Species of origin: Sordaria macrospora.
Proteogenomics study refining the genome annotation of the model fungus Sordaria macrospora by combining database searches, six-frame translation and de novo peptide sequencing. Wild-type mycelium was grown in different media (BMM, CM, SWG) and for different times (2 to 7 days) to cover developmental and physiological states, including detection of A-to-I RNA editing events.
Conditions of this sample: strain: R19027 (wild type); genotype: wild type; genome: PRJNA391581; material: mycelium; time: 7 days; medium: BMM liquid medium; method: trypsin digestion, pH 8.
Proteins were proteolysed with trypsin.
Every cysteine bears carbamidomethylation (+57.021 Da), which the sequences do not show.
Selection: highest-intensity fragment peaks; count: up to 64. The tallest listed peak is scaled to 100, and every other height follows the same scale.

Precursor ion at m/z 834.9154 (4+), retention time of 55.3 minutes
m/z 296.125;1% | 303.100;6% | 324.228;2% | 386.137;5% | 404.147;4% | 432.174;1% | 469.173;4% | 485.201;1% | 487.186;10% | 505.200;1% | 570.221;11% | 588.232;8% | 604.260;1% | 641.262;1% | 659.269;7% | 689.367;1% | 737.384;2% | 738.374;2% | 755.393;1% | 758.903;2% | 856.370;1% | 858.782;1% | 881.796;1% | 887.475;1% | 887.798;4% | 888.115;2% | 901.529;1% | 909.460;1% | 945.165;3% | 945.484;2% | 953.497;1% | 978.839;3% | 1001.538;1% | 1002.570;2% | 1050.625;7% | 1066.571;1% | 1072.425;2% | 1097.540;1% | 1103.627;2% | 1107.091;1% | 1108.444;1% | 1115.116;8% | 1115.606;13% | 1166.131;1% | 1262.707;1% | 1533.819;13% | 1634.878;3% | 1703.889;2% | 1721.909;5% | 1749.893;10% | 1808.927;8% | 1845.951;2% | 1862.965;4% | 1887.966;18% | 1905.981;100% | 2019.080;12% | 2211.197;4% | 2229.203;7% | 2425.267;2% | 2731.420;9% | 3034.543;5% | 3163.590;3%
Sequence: (ac)-METTTASENTPLLPSSTPSSPDVARPARPQR, 0.99
Theoretical neutral mass: 3335.6416 Da; Matched intensity: 75%; Backbone bonds with an ion: 16 of 30; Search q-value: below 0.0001; Taxon: Sordaria macrospora
Ions assigned: 1905.98 = y18+, 1887.97 = y18-H2O+, 1533.82 = y14+, 2019.08 = y19+, 487.19 = b4-H2O+, 2731.42 = y26+, 1115.12 = y21++, 588.23 = b5-H2O+, 1808.93 = y17+, 1050.63 = y9+, 659.27 = b6-H2O+, 2229.20 = y21+, 303.10 = b2+, 1721.91 = y16+, 386.14 = b3-H2O+, 3034.54 = y29+, 404.15 = b3+, 2211.20 = y21-H2O+, 1634.88 = y15+, 3163.59 = y30+, 324.23 = PLL internal, 758.90 = y14-NH3++, 1703.89 = y16-H2O+, 432.17 = SENT internal, 887.48 = y25+++, 1066.57 = y20++, 1108.44 = b10+, 1262.71 = y11+, 953.50 = y18++, 1001.54 = y19-NH3++, 505.20 = b4+